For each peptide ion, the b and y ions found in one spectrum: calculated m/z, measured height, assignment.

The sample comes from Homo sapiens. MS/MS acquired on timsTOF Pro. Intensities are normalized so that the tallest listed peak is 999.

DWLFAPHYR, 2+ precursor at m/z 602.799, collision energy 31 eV
302.114 = 162 "b2",
338.182 = 256 "y2",
415.198 = 108 "b3",
475.241 = 89 "y3",
562.266 = 119 "b4",
572.294 = 999 "y4",
633.303 = 101 "b5",
643.331 = 768 "y5",
790.399 = 344 "y6",
867.415 = 177 "b7",
903.484 = 245 "y7",
1089.563 = 39 "y8"

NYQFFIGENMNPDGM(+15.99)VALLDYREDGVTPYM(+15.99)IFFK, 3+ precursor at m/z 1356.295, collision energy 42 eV
553.241 = 712 "b4",
700.309 = 739 "b5",
813.393 = 634 "b6",
948.945 = 791 "y15²⁺",
961.485 = 382 "y7",
1062.533 = 408 "y8",
1113.500 = 739 "b9",
1147.082 = 617 "y19²⁺",
1358.583 = 999 "b11"

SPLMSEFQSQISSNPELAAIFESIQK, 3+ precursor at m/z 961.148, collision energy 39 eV
275.171 = 763 "y2",
298.176 = 99 "b3",
388.255 = 154 "y3",
429.217 = 339 "b4",
475.287 = 364 "y4",
516.249 = 167 "b5",
604.330 = 232 "y5",
645.291 = 261 "b6",
673.372 = 746 "y12²⁺",
730.393 = 253 "y13²⁺",
751.398 = 261 "y6",
773.909 = 257 "y14²⁺",
792.360 = 352 "b7",
817.425 = 489 "y15²⁺",
864.483 = 382 "y7",
920.418 = 609 "b8",
935.520 = 600 "y8",
1006.557 = 999 "y9",
1007.450 = 386 "b9",
1045.542 = 373 "y19²⁺",
1119.641 = 184 "y10",
1135.509 = 382 "b10",
1248.593 = 287 "b11",
1248.683 = 90 "y11",
1345.736 = 43 "y12",
1422.657 = 223 "b13"

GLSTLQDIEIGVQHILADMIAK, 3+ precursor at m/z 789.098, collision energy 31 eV
258.145 = 674 "b3",
289.154 = 656 "y5²⁺",
359.193 = 745 "b4",
462.274 = 603 "y4",
472.277 = 301 "b5",
506.286 = 325 "y9²⁺",
570.316 = 526 "y10²⁺",
600.335 = 473 "b6",
648.339 = 230 "y6",
648.361 = 325 "y12²⁺",
704.903 = 751 "y13²⁺",
715.362 = 609 "b7",
761.423 = 313 "y7",
769.424 = 53 "y14²⁺",
825.966 = 408 "y15²⁺",
828.446 = 431 "b8",
883.479 = 620 "y16²⁺",
947.509 = 999 "y17²⁺",
957.489 = 242 "b9",
1004.051 = 408 "y18²⁺",
1011.566 = 431 "y9",
1054.575 = 668 "y19²⁺",
1070.573 = 479 "b10",
1098.091 = 455 "y20²⁺",
1139.624 = 414 "y10"

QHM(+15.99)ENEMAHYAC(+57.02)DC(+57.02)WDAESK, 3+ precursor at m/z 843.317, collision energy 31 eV
234.145 = 999 "y2",
363.187 = 777 "y3",
434.225 = 410 "y4",
1131.913 = 726 "y18²⁺",
1241.456 = 726 "y10"

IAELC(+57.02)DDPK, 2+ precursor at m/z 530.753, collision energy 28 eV
244.166 = 556 "y2",
314.171 = 288 "b3",
359.193 = 350 "y3",
427.255 = 630 "b4",
474.219 = 214 "y4",
634.250 = 657 "y5",
702.313 = 241 "b6",
747.334 = 999 "y6",
817.340 = 284 "b7",
876.377 = 634 "y7",
947.414 = 805 "y8"

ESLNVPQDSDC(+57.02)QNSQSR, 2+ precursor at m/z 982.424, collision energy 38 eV
543.277 = 818 "b5",
591.284 = 999 "y5",
768.389 = 427 "b7",
1196.460 = 608 "y10",
1324.518 = 772 "y11"

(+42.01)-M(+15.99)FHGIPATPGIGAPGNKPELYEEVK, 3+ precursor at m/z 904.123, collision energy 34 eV
474.181 = 705 "b3",
531.202 = 472 "b4",
590.795 = 725 "b11²⁺",
619.305 = 356 "b12²⁺",
644.286 = 226 "b5",
701.864 = 554 "y12²⁺",
737.383 = 958 "y13²⁺",
812.376 = 630 "b7",
822.436 = 185 "y15²⁺",
899.473 = 404 "y17²⁺",
913.424 = 62 "b8",
1006.509 = 150 "y8",
1034.042 = 356 "y20²⁺",
1067.498 = 506 "b10",
1090.583 = 999 "y21²⁺",
1119.094 = 513 "y22²⁺",
1180.582 = 212 "b11",
1308.641 = 383 "b13"

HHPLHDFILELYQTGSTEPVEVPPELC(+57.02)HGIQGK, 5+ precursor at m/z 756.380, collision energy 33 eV
369.178 = 642 "b6²⁺",
442.712 = 988 "b7²⁺",
499.254 = 508 "b8²⁺",
555.796 = 659 "b9²⁺",
569.787 = 764 "y10²⁺",
618.314 = 999 "y11²⁺",
620.317 = 809 "b10²⁺",
667.848 = 580 "y12²⁺",
676.859 = 815 "b11²⁺",
732.369 = 614 "y13²⁺",
737.348 = 273 "b6",
758.391 = 820 "b12²⁺",
799.388 = 257 "y7",
830.430 = 597 "y15²⁺",
872.944 = 430 "b14²⁺",
894.951 = 664 "y16²⁺",
901.455 = 904 "b15²⁺",
912.472 = 564 "y8",
944.971 = 502 "b16²⁺",
945.475 = 636 "y17²⁺",
997.500 = 497 "b8",
1138.567 = 273 "y10",
1235.620 = 491 "y11",
1239.627 = 843 "b10",
1334.688 = 123 "y12"

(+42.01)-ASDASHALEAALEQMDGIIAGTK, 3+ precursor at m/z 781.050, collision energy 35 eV
376.219 = 492 "y4",
462.707 = 757 "b9²⁺",
498.225 = 944 "b10²⁺",
533.744 = 999 "b11²⁺",
590.286 = 656 "b12²⁺",
602.387 = 890 "y6",
659.409 = 219 "y7",
774.436 = 757 "y8",
924.406 = 890 "b9",
1275.661 = 219 "y12"

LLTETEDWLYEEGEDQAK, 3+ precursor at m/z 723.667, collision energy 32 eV
457.266 = 495 "b4",
534.728 = 873 "y9²⁺",
590.278 = 562 "y5",
591.270 = 999 "y10²⁺",
647.299 = 747 "y6",
776.342 = 411 "y7",
802.383 = 193 "b7",
905.385 = 756 "y8",
1068.448 = 865 "y9",
1101.546 = 336 "b9"

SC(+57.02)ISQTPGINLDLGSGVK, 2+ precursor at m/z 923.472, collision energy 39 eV
248.070 = 400 "b2",
361.154 = 643 "b3",
447.256 = 375 "y5",
448.186 = 400 "b4",
560.340 = 575 "y6",
576.245 = 999 "b5",
677.292 = 412 "b6",
774.345 = 237 "b7",
788.451 = 631 "y8",
902.494 = 244 "y9",
1058.494 = 593 "b10",
1072.600 = 606 "y11",
1169.652 = 350 "y12",
1270.700 = 144 "y13",
1398.759 = 250 "y14"